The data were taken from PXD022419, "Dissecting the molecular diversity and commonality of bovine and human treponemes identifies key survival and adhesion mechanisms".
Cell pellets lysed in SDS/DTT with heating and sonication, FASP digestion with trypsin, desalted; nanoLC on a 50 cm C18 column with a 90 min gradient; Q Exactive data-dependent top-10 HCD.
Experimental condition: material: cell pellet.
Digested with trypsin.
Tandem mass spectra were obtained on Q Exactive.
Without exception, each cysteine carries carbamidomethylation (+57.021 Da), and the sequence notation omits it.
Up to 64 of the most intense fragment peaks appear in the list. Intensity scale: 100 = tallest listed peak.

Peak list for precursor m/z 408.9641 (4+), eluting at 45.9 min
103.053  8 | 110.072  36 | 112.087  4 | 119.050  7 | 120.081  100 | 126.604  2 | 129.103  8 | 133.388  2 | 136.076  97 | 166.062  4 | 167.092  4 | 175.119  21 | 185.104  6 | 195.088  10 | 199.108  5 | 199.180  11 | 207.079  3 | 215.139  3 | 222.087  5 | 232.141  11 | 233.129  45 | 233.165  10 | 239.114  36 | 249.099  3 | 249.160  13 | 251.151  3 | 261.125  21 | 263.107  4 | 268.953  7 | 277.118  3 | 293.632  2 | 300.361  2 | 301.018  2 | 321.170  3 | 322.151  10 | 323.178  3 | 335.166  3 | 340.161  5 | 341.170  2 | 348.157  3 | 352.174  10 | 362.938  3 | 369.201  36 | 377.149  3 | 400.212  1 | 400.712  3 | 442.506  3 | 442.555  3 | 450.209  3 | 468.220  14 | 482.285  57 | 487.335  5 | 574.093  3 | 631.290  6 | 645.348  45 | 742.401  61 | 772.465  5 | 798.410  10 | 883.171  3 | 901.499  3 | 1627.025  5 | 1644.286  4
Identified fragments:
175.119	y1
232.141	y2
369.201	y3
185.104	y3²⁺
482.285	y4
645.348	y5
323.178	y5²⁺
742.401	y6
239.114	b2
340.161	b3
468.220	b4
631.290	b5
352.174	y3-NH3
322.151	b3-H2O
450.209	b4-H2O
167.092	internal HG-CO
195.088	internal HG
233.129	internal PY-CO
251.151	internal IH
261.125	internal PY
110.072	imm. H
112.087	imm. R-NH3
120.081	imm. F
136.076	imm. Y
Match: THTQYFIPYIHGR, probability 99%
PTMs: none
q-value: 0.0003
From protein: Uncharacterized protein (HMPREF9195_02279, A0AA87TE37)
Location: 217-229
Measured neutral mass: 1631.827 Da